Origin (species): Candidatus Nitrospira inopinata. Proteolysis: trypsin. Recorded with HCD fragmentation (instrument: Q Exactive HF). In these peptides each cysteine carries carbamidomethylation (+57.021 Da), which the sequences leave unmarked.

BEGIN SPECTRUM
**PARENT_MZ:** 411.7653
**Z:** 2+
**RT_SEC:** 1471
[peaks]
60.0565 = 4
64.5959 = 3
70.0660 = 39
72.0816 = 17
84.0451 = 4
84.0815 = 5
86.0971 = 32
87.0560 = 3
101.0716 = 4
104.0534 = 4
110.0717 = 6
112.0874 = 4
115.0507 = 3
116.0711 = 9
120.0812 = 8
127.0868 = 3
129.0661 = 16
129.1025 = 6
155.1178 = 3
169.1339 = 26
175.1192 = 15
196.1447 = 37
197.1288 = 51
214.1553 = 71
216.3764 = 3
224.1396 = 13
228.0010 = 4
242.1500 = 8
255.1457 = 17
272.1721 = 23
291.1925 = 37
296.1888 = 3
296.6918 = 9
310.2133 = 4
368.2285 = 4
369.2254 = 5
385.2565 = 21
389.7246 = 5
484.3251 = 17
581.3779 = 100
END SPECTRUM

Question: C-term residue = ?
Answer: Arginine, R.

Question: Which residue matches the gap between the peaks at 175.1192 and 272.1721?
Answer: Gap of 97.0529 observed, consistent with residue mass 97.0528 for proline (P).

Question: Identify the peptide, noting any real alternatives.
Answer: QIPVIPR
Confidence: 0.99

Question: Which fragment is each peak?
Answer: imm(P) = 70.0660, imm(V) = 72.0816, imm(Q-17) = 84.0451, imm(L/I) = 86.0971, a1 = 101.0716, imm(R-17) = 112.0874, PV-28 internal = 169.1339, y1 = 175.1192, PV internal = 197.1288, a2 = 214.1553, b2-18 = 224.1396, b2 = 242.1500, y2-17 = 255.1457, y2 = 272.1721, y5^2 = 291.1925, IPV internal = 310.2133, y3-17 = 368.2285, y3 = 385.2565, y4 = 484.3251, y5 = 581.3779

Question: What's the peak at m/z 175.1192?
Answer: That's y1 at m/z 175.1192, in other words the last residue (R), charge 1+.

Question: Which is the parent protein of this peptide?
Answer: UDP-N-acetylmuramate--L-alanine ligase (murC, A0A0S4KLN2), residues 121 to 127.

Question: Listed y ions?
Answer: y1, y2, y3, y4 and y5.